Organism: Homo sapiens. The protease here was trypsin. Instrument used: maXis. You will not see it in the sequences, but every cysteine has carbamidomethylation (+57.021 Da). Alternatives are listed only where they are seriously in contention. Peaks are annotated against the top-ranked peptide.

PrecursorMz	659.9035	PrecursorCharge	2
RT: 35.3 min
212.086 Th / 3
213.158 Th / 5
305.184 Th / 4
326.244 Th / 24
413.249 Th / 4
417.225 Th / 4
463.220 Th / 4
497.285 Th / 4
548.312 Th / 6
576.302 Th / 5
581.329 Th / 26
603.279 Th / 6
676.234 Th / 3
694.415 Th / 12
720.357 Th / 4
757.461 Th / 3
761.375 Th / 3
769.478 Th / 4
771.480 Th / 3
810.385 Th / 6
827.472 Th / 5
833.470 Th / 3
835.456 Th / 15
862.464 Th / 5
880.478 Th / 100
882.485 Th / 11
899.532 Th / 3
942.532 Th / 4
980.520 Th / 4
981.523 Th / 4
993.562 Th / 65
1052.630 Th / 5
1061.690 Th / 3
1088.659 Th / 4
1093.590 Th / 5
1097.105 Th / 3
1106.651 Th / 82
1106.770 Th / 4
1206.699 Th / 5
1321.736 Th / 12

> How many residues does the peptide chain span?
Number of residues: 12.

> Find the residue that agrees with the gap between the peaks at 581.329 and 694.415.
Here the gap is 113.086, a match for leucine or isoleucine (L/I) with its residue mass of 113.084.

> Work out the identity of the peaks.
{"y3 +SAK": 305.184, "y5 +YL": 581.329, "y6 +I": 694.415, "y8 +N[Deamidated]A": 880.478, "y9 +L": 993.562, "y9 2+": 497.285, "y10 +L": 1106.651, "b2 +LV": 213.158, "b3 +L": 326.244, "y8-H2O": 862.464, "internal N[Deamidated]AIY": 463.220}

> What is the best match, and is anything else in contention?
- LVLLN[Deamidated]AIYLSAK - 98%

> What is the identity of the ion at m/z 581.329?
mz=581.329; ion=y5; description=the last 5 residues (YLSAK), charge 1+